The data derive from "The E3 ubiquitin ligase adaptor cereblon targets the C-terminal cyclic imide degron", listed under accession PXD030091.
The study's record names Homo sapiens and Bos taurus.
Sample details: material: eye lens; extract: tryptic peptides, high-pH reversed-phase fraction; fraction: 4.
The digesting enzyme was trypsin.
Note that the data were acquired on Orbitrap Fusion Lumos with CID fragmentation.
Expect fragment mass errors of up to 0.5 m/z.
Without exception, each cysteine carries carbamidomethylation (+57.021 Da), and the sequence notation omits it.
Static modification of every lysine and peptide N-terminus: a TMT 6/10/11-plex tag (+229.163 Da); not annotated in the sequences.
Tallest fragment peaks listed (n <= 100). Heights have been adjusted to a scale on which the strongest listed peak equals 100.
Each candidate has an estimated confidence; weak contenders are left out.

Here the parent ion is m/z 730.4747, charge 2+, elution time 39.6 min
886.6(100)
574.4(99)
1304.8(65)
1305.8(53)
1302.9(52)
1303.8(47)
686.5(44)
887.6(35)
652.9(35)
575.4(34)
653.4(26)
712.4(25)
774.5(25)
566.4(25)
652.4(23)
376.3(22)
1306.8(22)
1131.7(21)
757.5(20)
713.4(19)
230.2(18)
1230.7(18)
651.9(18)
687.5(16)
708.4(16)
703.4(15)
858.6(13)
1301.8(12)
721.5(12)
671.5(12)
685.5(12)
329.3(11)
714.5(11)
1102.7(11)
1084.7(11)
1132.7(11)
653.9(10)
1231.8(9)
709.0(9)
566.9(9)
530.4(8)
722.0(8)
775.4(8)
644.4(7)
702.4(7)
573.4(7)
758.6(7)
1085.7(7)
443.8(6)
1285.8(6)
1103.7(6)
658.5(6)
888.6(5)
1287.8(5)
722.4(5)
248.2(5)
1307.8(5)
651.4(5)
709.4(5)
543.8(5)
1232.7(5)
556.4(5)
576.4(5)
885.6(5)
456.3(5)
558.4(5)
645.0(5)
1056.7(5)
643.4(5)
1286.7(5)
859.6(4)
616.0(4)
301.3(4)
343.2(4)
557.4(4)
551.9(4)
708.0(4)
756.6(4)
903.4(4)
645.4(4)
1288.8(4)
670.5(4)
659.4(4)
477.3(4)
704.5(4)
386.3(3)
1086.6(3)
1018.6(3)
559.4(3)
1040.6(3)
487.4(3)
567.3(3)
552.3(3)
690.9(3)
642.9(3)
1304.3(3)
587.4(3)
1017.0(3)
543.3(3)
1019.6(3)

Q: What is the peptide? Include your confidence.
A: VKAEPTK
How sure: very strong, 99%

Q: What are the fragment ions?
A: 376.3 y(1)+ | 477.3 y(2)+ | 574.4 y(3)+ | 703.4 y(4)+ | 774.5 y(5)+ | 1131.7 y(6)+ | 566.4 y(6)++ | 329.3 b(1)+ | 686.5 b(2)+ | 757.5 b(3)+ | 886.6 b(4)+ | 1084.7 b(6)+ | 556.4 y(3)-H2O+ | 685.5 y(4)-H2O+ | 301.3 a(1)+ | 658.5 a(2)+ | 858.6 a(4)+ | 1056.7 a(6)+ | 721.5 precursor-H2O++ | 575.4 y(3)+ iso1 | 687.5 b(2)+ iso1 | 704.5 y(4)+ iso1 | 758.6 b(3)+ iso1 | 775.4 y(5)+ iso1 | 887.6 b(4)+ iso1 | 1085.7 b(6)+ iso1 | 1132.7 y(6)+ iso1